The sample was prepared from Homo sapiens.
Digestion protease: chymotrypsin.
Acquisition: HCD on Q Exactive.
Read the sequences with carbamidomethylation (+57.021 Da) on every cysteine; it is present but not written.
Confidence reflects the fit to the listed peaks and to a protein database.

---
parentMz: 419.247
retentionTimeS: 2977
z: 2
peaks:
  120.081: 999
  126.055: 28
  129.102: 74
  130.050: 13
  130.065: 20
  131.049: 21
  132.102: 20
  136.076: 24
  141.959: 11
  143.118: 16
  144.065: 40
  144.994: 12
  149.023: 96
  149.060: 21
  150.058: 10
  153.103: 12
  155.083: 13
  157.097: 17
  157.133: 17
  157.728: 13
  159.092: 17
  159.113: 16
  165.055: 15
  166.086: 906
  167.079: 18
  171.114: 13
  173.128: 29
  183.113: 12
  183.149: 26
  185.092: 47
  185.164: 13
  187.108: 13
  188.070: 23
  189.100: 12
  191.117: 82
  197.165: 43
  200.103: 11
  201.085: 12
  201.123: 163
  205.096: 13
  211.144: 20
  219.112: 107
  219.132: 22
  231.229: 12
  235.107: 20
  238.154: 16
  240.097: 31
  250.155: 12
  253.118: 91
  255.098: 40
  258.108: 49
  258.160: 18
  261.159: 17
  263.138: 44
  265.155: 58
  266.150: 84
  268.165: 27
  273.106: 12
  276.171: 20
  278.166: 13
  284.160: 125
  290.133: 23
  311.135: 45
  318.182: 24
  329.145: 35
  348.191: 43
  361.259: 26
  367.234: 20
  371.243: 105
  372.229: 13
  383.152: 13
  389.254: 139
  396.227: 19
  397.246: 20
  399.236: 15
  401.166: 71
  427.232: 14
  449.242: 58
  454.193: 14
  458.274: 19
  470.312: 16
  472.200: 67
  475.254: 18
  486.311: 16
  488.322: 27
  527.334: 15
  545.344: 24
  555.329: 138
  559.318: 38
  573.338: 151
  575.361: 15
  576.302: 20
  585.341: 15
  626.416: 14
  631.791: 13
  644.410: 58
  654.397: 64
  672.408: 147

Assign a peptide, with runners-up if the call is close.
KFLPSVF
Certainty: confident

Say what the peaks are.
120.081 (imm F), 157.097 (int. PS-CO), 159.113 (int. SV-CO), 166.086 (y(1)), 183.149 (int. LP-CO), 185.092 (int. PS), 187.108 (int. SV), 211.144 (int. LP), 258.160 (b(2)-H2O), 261.159 (int. FL), 265.155 (y(2)), 266.150 (int. PSV-H2O), 276.171 (b(2)), 278.166 (b(5)-H2O(2+)), 284.160 (int. PSV), 361.259 (a(3)), 371.243 (b(3)-H2O), 372.229 (b(3)-NH3), 389.254 (b(3)), 397.246 (int. LPSV), 449.242 (y(4)), 486.311 (b(4)), 545.344 (a(5)), 555.329 (b(5)-H2O), 573.338 (b(5)), 644.410 (a(6)), 654.397 (b(6)-H2O), 672.408 (b(6))

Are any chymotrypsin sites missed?
Uncut after F2; total 1.

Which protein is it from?
DnaJ homolog subfamily C member 13 (DNAJC13, O75165), residues 1898 to 1904.

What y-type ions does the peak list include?
y1, y2 and y4.

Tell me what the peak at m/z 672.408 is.
The ion observed at m/z 672.408 is b(6). It represents the first 6 residues (KFLPSV), charge 1+.